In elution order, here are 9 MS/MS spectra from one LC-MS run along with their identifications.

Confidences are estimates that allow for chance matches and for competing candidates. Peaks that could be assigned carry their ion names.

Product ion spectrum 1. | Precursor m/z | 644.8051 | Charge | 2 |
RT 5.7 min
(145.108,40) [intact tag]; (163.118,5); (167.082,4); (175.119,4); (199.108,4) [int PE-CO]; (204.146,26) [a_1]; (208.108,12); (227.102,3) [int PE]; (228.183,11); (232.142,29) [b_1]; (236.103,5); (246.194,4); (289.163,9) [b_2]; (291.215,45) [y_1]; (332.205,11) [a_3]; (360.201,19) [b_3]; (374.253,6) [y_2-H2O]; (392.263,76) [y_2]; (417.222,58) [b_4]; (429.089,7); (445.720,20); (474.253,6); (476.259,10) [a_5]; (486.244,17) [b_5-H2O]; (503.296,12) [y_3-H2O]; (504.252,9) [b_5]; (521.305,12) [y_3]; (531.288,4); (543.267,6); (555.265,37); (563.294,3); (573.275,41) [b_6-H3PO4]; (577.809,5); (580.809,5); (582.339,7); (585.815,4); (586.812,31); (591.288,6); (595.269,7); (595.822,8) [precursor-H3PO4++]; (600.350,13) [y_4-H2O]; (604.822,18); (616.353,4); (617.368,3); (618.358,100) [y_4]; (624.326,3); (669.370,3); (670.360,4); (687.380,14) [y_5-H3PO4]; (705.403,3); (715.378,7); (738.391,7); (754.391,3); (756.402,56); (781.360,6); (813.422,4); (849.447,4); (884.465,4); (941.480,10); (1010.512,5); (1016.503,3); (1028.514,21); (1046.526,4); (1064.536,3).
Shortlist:
#1 (itraq4)-SGAGSS(ph)PETK(itraq4) (prob. 0.98)
Mods: an iTRAQ 4-plex tag on the N-terminus, phosphorylation on S6 and an iTRAQ 4-plex tag on K10
Error: +0.4 ppm
Bond coverage: 9 of 9
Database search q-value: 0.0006
Protein match: Serine/arginine repetitive matrix protein 2 (SRRM2, Q9UQ35)

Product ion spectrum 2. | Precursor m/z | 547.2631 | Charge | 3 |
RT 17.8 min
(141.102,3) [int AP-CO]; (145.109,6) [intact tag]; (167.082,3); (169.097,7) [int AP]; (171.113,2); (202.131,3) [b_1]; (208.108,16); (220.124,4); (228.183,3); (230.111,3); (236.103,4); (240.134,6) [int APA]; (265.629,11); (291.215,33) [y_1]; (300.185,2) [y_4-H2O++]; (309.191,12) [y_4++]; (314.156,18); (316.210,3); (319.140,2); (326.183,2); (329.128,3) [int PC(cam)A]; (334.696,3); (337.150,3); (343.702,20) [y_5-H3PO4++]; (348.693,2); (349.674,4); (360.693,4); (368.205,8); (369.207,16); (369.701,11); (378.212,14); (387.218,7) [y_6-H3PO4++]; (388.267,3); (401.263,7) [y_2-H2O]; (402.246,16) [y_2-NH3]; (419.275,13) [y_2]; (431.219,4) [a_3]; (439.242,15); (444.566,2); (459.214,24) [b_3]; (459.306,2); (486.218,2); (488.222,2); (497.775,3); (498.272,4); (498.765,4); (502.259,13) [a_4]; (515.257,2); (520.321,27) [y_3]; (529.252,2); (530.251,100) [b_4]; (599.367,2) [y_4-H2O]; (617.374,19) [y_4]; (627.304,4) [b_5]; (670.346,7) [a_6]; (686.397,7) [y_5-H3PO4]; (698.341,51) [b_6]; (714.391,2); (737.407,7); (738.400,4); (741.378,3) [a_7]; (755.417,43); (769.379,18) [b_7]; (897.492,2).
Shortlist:
#1 (itraq4)-GPC(cam)APAASS(ph)PTQK(itraq4) (prob. 0.98)
Mods: an iTRAQ 4-plex tag on the N-terminus, carbamidomethylation on C3, phosphorylation on S9 and an iTRAQ 4-plex tag on K13
Error: -0.3 ppm
Bond coverage: 10 of 12
Protein match: Beta/gamma crystallin domain-containing protein 2 (CRYBG2, Q8N1P7)

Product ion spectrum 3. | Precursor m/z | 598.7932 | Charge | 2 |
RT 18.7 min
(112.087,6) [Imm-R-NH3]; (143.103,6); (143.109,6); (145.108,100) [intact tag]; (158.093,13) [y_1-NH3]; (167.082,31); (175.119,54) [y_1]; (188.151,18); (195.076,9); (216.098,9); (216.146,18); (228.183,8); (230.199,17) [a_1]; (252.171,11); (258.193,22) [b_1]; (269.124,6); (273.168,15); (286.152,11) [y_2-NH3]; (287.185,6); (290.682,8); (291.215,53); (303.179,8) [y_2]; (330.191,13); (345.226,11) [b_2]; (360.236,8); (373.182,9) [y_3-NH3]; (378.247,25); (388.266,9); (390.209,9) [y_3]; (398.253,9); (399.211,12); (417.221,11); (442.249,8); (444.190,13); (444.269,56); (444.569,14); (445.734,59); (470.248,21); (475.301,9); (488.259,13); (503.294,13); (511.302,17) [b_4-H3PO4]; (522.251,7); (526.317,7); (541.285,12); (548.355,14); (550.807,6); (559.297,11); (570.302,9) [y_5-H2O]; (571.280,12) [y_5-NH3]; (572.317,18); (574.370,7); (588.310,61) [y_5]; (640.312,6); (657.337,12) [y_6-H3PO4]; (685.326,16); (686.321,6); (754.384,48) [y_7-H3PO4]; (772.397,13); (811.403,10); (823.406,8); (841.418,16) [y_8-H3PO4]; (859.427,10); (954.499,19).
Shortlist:
#1 (itraq4)-LSPS(ph)PTSQR (prob. 0.98)
Mods: an iTRAQ 4-plex tag on the N-terminus and phosphorylation on S4
Error: -0.1 ppm
Bond coverage: 6 of 8
Protein match: Prelamin-A/C (LMNA, P02545)

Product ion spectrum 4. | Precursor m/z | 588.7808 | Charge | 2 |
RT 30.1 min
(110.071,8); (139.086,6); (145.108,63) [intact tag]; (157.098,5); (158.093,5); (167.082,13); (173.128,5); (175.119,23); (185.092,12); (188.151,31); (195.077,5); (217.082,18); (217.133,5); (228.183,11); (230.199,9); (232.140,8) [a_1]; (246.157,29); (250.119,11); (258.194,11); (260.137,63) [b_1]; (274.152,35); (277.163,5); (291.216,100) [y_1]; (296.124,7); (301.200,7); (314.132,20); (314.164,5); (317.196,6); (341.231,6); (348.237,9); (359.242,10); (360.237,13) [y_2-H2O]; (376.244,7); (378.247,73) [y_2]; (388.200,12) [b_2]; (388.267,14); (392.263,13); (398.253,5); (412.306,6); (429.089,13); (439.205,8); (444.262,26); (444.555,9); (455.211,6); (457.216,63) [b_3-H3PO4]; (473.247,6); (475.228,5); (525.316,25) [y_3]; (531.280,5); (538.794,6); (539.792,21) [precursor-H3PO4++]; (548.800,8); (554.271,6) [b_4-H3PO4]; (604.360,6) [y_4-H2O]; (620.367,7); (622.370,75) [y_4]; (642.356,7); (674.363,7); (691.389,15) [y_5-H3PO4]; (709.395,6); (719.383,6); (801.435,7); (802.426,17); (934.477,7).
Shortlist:
#1 (itraq4)-DQS(ph)PFSK(itraq4) (prob. 0.99)
Mods: an iTRAQ 4-plex tag on the N-terminus, phosphorylation on S3 and an iTRAQ 4-plex tag on K7
Error: +0.3 ppm
Bond coverage: 6 of 6
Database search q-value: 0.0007
Protein match: Peptidyl-prolyl cis-trans isomerase G (PPIG, Q13427)

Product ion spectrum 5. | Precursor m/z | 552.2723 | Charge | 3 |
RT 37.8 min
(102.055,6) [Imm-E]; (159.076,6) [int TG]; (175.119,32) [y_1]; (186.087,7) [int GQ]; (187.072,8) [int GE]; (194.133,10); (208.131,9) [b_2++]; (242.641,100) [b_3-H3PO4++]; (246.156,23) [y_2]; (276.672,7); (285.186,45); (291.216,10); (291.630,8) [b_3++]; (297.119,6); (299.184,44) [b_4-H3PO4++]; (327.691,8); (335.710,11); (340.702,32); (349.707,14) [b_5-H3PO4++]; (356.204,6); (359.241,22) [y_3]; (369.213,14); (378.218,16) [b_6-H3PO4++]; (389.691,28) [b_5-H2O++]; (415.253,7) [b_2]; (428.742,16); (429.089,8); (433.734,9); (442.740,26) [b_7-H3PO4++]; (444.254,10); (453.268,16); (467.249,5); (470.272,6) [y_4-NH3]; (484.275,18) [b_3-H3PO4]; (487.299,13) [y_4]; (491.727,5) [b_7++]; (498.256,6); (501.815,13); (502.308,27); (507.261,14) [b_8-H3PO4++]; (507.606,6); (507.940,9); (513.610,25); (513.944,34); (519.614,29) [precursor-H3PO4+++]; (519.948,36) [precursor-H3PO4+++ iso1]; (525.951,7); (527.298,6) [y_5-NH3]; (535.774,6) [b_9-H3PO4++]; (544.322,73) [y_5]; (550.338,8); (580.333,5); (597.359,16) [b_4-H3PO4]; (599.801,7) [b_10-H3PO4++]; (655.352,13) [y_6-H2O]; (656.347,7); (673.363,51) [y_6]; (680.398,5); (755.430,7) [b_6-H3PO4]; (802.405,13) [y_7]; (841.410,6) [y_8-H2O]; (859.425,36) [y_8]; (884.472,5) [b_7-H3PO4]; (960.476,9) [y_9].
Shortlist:
#1 (itraq4)-RNS(ph)LTGEEGQLAR (prob. 0.99)
Mods: an iTRAQ 4-plex tag on the N-terminus and phosphorylation on S3
Error: -0.4 ppm
Bond coverage: 11 of 12
Protein match: Sphingosine-1-phosphate phosphatase 1 (SGPP1, Q9BX95)

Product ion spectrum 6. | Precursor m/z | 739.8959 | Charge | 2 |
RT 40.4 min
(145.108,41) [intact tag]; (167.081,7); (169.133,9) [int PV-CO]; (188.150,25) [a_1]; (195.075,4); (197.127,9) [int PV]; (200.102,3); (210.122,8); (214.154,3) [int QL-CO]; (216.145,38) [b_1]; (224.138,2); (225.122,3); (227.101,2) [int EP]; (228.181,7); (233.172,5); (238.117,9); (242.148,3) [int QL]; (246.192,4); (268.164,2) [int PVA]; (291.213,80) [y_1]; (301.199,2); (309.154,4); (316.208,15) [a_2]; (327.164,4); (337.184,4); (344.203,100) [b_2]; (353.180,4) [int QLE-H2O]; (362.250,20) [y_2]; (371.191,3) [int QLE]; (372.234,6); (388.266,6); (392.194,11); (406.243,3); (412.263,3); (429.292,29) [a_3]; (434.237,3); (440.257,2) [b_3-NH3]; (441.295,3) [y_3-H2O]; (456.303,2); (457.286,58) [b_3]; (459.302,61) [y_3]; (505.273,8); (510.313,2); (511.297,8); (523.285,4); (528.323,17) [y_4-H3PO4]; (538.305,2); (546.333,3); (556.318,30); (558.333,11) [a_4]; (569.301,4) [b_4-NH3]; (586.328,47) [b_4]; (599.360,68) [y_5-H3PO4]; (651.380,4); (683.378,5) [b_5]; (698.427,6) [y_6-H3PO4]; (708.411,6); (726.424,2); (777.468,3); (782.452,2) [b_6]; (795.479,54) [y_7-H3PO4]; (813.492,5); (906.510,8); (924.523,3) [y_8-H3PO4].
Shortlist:
#1 (itraq4)-AQLEPVAS(ph)PAK(itraq4) (prob. 0.99)
Mods: an iTRAQ 4-plex tag on the N-terminus, phosphorylation on S8 and an iTRAQ 4-plex tag on K11
Error: -0.9 ppm
Bond coverage: 9 of 10
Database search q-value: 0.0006
Protein match: Plectin (PLEC, Q15149)

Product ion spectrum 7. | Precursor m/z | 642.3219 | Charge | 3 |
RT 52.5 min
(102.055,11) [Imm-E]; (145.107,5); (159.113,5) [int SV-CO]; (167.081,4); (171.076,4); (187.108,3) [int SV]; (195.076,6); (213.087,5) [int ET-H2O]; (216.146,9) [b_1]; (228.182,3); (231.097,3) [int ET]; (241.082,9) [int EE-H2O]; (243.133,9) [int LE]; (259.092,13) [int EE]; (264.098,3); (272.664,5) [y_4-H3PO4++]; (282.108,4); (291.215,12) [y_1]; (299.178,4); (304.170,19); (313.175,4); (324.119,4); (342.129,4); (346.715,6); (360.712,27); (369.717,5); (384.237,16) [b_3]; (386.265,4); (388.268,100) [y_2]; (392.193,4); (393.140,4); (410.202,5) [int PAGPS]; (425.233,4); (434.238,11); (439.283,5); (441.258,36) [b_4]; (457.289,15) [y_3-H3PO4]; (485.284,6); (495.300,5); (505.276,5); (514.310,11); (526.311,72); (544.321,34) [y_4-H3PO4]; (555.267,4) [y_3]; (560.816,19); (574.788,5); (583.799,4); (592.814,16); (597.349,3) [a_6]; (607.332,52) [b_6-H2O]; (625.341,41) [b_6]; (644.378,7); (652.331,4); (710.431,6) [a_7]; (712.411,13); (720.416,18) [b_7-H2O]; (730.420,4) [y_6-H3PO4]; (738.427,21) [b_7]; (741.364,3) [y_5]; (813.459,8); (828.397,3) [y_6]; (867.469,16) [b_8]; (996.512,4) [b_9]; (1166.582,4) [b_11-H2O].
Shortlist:
#1 (itraq4)-APAGPSLEETSVSS(ph)PK(itraq4) (prob. 0.99)
Mods: an iTRAQ 4-plex tag on the N-terminus, phosphorylation on S14 and an iTRAQ 4-plex tag on K16
Error: +0.2 ppm
Bond coverage: 12 of 15
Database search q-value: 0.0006
Protein match: HEAT repeat-containing protein 6 (HEATR6, Q6AI08)

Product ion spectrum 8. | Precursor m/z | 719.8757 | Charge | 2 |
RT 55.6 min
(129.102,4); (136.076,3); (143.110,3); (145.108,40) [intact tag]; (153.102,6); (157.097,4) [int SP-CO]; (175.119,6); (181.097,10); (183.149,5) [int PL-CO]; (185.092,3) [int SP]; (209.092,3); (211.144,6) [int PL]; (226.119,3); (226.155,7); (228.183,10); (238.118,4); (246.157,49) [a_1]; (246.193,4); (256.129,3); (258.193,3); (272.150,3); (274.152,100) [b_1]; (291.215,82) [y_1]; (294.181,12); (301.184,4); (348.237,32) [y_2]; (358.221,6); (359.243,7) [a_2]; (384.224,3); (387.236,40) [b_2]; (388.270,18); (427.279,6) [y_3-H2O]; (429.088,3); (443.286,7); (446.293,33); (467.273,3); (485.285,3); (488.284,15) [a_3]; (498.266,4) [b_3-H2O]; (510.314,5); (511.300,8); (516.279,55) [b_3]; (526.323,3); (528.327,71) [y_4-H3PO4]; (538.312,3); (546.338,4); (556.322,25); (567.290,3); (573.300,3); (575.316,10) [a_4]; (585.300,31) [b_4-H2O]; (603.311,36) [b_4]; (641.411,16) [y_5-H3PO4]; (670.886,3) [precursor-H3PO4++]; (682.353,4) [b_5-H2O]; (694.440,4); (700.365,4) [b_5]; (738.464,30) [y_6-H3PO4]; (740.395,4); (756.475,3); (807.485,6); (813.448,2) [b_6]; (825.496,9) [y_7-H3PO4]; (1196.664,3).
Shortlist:
#1 (itraq4)-ELESPLT(ph)PGK(itraq4) (prob. 0.99)
Mods: an iTRAQ 4-plex tag on the N-terminus, phosphorylation on T7 and an iTRAQ 4-plex tag on K10
Error: +0.6 ppm
Bond coverage: 8 of 9
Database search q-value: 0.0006
Protein match: Zinc finger protein 609 (ZNF609, O15014)

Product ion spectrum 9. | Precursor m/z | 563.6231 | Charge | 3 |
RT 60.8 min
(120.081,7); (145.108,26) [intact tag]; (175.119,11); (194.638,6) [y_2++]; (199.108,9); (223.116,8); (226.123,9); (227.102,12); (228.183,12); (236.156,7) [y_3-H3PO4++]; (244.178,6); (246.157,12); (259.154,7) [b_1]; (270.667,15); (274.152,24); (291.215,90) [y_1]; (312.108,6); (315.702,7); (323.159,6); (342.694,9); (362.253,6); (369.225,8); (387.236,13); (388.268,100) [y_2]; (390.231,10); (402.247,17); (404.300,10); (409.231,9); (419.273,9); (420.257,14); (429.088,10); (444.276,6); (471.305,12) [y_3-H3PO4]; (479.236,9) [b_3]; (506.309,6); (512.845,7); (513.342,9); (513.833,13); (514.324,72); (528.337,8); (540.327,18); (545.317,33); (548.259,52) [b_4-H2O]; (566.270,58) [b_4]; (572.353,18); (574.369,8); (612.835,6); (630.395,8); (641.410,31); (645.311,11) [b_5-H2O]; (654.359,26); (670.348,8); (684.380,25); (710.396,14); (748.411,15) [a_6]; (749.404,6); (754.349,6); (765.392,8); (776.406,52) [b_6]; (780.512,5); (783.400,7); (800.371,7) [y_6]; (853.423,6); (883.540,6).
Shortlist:
#1 (itraq4)-NYGSPLISGST(ph)PK(itraq4) (prob. 0.90)
Mods: an iTRAQ 4-plex tag on the N-terminus, phosphorylation on T11 and an iTRAQ 4-plex tag on K13
Error: +2.9 ppm
Bond coverage: 7 of 12
Protein match: Mediator of RNA polymerase II transcription subunit 1 (MED1, Q15648)

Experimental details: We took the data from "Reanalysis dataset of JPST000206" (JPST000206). The biological material was derived from Homo sapiens. Conditions of this sample: strain: HCT116; material: cells; extract: IMAC phosphopeptide enrichment; itraq mix: metastatic clone (116, 117) and non-metastatic parent clone (114, 115). Proteins were cut into peptides with trypsin. For these measurements the instrument was LTQ Orbitrap Velos.